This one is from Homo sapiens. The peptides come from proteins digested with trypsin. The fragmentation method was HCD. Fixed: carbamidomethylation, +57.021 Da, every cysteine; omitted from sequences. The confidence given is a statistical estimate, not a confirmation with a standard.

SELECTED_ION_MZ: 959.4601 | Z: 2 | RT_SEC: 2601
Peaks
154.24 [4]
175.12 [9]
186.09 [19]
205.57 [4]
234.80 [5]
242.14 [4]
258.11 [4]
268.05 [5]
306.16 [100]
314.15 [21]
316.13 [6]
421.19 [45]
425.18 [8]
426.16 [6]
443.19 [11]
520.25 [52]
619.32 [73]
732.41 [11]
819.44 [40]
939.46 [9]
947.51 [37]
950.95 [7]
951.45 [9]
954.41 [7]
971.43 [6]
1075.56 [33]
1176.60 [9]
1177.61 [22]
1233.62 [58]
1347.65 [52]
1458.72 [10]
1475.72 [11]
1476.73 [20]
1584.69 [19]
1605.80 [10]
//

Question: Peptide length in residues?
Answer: Residue count: 18.

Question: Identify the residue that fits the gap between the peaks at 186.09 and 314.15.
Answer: The match is glutamine (Q): gap 128.06, residue mass 128.06.

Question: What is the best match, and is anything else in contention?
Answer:
1. AGGQEQNGTQQSIVVDMR - 99%

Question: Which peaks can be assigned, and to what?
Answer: 175.12 (y1), 186.09 (b3), 258.11 (internal-QE), 306.16 (y2), 314.15 (b4), 421.19 (y3), 425.18 (b5-18), 426.16 (b5-17), 443.19 (b5), 520.25 (y4), 619.32 (y5), 732.41 (y6), 819.44 (y7), 947.51 (y8), 950.95 (precursor-17^2), 951.45 (precursor-17^2 13C), 954.41 (b10-17), 971.43 (b10), 1075.56 (y9), 1176.60 (y10), 1233.62 (y11), 1347.65 (y12), 1458.72 (y13-17), 1475.72 (y13), 1476.73 (y13 13C)

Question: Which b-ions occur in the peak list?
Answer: b3, b4, b5 and b10.